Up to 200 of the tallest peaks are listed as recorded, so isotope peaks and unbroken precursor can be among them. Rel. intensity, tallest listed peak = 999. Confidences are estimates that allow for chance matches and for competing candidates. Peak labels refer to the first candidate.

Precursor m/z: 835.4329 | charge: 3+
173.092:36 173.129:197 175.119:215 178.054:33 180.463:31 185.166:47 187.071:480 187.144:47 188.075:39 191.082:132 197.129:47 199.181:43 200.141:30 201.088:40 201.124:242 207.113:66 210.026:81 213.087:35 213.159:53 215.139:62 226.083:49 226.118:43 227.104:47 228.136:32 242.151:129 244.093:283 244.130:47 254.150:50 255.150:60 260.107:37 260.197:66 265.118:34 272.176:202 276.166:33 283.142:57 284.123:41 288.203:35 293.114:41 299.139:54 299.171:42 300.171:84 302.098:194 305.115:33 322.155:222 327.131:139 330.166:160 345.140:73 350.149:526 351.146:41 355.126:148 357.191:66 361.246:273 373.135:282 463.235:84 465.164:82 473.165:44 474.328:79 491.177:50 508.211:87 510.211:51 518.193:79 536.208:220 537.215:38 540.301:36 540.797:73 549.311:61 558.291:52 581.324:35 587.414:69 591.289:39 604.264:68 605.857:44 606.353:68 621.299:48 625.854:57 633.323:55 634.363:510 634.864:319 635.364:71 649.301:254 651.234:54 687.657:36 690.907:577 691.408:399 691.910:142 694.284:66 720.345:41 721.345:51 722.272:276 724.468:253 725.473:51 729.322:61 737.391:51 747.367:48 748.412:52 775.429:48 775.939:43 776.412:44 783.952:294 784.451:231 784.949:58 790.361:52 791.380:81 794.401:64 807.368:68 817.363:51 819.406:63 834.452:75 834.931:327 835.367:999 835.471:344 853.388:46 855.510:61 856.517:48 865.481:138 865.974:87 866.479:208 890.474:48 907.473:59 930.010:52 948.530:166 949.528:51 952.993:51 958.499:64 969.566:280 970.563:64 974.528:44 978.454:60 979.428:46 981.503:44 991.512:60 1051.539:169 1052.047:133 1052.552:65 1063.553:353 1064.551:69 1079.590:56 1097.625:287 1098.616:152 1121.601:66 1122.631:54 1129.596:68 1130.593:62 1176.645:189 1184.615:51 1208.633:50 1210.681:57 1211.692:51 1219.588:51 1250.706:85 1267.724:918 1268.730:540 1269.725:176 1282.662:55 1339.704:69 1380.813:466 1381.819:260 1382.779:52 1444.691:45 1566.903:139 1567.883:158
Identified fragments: 260.197 [y2]; 361.246 [y3]; 474.328 [y4]; 587.414 [y5]; 724.468 [y6]; 855.510 [y7]; 969.566 [y8]; 1097.625 [y9]; 549.311 [y9(2+)]; 1210.681 [y10]; 605.857 [y10(2+)]; 1267.724 [y11]; 634.363 [y11(2+)]; 1380.813 [y12]; 690.907 [y12(2+)]; 1566.903 [y13]; 783.952 [y13(2+)]; 865.481 [y14(2+)]; 930.010 [y15(2+)]; 958.499 [y16(2+)]; 1051.539 [y18(2+)]; 1129.596 [y19(2+)]; 1079.590 [y9-H2O]; 540.301 [y9-H2O(2+)]; 540.797 [y9-NH3(2+)]; 1250.706 [y11-NH3]; 625.854 [y11-NH3(2+)]; 775.429 [y13-NH3(2+)]; 244.093 [internal ADG]; 299.171 [internal GLQ]; 302.098 [internal DGE]; 357.191 [internal WLG]; 373.135 [internal ADGE]; 463.235 [internal YWL]; 465.164 [internal DGEY]; 634.864 [y11(2+) 13C]; 635.364 [y11(2+) 13C2]; 691.408 [y12(2+) 13C]; 691.910 [y12(2+) 13C2]; 725.473 [y6 13C]; 784.451 [y13(2+) 13C]; 784.949 [y13(2+) 13C2]; 856.517 [y7 13C]; 970.563 [y8 13C]; 1052.047 [y18(2+) 13C]; 1052.552 [y18(2+) 13C2]; 1211.692 [y10 13C]; 1268.730 [y11 13C]; 1269.725 [y11 13C2]; 1381.819 [y12 13C]
Top hit: [Acetyl]-FGRADGEYWLGLQNMHLLTLK
Confidence: 99%
Modified residues: acetylation on the N-terminus | Monoisotopic mass: 2503.2682 Da | Backbone bonds with an ion: 17 of 20 | Source protein: Microfibril-associated glycoprotein 4 (MFAP4, P55083) | Position in protein: 103-123

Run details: Sample organism: Homo sapiens. Recorded for this sample: material: lung tissue; clinical group: adjacent non-malignant lung tissue; method: nanoLC-MS/MS, Q Exactive Plus, data-dependent, label-free. Fragmentation was carried out by HCD.